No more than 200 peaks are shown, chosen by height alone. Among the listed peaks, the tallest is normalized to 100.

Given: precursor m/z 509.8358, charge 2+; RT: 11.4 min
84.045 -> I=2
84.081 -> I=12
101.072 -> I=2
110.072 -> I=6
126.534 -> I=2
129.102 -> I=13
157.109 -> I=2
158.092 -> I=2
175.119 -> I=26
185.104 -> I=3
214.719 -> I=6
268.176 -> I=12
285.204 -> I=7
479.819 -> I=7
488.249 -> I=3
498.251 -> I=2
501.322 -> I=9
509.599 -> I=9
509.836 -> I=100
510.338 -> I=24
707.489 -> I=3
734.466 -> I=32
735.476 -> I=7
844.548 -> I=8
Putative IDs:
1. KRPVIIHR	0.90
Precursor error: +1.1 ppm | Bonds covered: 3 of 7 | Protein: threonine--tRNA ligase (DPMN_048285, A0A9D4DAY6) | Location: 559-566 | Measured neutral mass: 1017.657 Da
Ions assigned: y(1) +R (175.119), y(6) (734.466), b(2) +KR (285.204), b(6) (707.489), b(7) +H (844.548), y(1)-H2O (157.109), y(1)-NH3 (158.092), b(2)-NH3 (268.176), parent-NH3(2+) (501.322), parent(2+) (509.836), immonium K-NH3 (84.081), immonium H (110.072), parent(2+) 13C (510.338), y(6) 13C (735.476)

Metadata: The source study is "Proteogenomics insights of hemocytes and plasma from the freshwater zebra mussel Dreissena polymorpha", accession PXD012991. Taxon: Dreissena polymorpha. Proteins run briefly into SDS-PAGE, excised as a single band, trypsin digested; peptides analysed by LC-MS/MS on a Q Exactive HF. The peptides result from digestion with trypsin.